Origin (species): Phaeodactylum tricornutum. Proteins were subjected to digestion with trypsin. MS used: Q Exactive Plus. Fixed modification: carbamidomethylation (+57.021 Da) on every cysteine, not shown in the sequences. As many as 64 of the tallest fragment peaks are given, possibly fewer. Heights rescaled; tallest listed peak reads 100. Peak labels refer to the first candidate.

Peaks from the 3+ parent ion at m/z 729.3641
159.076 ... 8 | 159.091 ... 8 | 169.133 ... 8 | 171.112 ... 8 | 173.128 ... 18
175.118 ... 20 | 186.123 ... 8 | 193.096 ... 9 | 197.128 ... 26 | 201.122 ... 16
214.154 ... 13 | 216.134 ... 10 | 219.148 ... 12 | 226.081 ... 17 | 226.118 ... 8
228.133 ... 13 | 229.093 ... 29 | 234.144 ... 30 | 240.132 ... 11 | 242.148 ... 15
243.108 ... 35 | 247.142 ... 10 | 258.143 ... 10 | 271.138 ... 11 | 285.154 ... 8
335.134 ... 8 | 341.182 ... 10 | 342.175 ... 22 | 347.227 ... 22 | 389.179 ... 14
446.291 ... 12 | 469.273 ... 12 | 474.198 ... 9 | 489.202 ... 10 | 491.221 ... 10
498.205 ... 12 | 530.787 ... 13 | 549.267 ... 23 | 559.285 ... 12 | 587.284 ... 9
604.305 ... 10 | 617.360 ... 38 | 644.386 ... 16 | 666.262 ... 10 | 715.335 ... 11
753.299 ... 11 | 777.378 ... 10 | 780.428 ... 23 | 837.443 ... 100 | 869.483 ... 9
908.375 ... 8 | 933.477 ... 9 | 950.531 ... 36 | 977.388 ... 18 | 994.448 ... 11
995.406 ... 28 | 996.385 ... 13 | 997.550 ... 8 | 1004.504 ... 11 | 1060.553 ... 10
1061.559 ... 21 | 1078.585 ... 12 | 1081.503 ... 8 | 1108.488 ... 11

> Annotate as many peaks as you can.
234.144  y(2)
347.227  y(3)
446.291  y(4)
617.360  y(6)
780.428  y(7)
837.443  y(8)
950.531  y(9)
1078.585  y(10)
243.108  b(2)
908.375  b(8)
995.406  b(9)
498.205  b(9)^2
1108.488  b(10)
216.134  y(2)-H2O
1061.559  y(10)-NH3
530.787  y(10)-H2O^2
226.081  b(2)-NH3
977.388  b(9)-H2O
489.202  b(9)-H2O^2
171.112  internal-IG
173.128  internal-SI-CO
201.122  internal-SI
214.154  internal-IQ-CO
242.148  internal-IQ
271.138  internal-GNV
335.134  internal-YGN

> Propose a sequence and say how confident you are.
{"NQSKDGYDSIQIGYGNVLSK": 0.99}

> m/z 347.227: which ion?
m/z 347.227 is assigned as y(3), that is, the last 3 residues (LSK), charge 1+.

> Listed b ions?
b2, b8, b9 and b10.

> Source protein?
Large ribosomal subunit protein uL3c (rpl3, A0T0H8), residues 40 to 59.

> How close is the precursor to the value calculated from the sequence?
Against the calculated m/z of 729.3623, the error is +2.4 ppm.